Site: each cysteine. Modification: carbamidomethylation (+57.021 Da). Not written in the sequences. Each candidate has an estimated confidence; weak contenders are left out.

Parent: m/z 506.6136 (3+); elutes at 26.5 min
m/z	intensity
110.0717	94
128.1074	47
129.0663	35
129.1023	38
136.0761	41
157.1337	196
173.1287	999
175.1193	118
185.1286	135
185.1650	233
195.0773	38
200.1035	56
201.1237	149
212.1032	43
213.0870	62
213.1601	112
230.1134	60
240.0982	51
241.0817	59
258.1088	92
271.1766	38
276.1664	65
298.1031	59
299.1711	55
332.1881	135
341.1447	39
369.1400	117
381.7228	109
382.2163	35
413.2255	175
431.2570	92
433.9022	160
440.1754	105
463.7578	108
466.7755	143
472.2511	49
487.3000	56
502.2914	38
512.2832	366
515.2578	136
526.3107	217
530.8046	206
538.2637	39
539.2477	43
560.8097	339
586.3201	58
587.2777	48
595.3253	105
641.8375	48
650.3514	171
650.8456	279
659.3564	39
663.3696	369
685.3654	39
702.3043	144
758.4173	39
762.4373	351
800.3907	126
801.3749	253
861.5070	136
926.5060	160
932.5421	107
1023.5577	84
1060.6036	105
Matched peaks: a2+ = 173.1287, y5+ = 663.3696, y6+ = 762.4373, y12-NH3++ = 650.8456, y4+ = 526.3107, y10++ = 530.8046, y3+ = 413.2255, y12-H2O++ = 650.3514, b2+ = 201.1237, y8++ = 466.7755, y7+ = 861.5070, y5++ = 332.1881, y1+ = 175.1193, y6++ = 381.7228, y8+ = 932.5421, y10+ = 1060.6036, y11++ = 595.3253, imm H = 110.0717, int. QE = 258.1088, y7++ = 431.2570, y2+ = 276.1664, int. QE-CO = 230.1134, y11-H2O++ = 586.3201, int. GAA = 200.1035, int. GAAV = 299.1711, int. QE-H2O = 240.0982, y12++ = 659.3564, y9++ = 502.2914, int. GA = 129.0663
Shortlist: {"SIQEGAAVVHLHTR": "near certain, 99%"}
Calculated monoisotopic mass: 1516.8110 Da | Mass error: +5.2 ppm | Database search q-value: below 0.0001 | Protein: Oxalate Biosynthetic Component A N-terminal domain-containing protein (WM16_21910, A0A108C8J9) | Precursor neutral mass: 1516.819 Da | Order not fixed by the main ion series: S1-I2
Further peaks fit a co-eluting peptide: VLVDDEAPR (2+, m/z 507.27): b2+ = 213.1601, y4+ = 472.2511, y5+ = 587.2777, y6+ = 702.3043, y7+ = 801.3749

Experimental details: Species of origin: Burkholderia sp. H5.7(2011). Recorded for this sample: strain: SRS-46; genome: SAMN08567954; material: cells; treatment: untreated (no uranium); dose: 0 µM uranium; time: 1 day; medium: 4 M medium with 0.04% yeast extract. Digestion protease: trypsin. Instrument of acquisition: Q Exactive.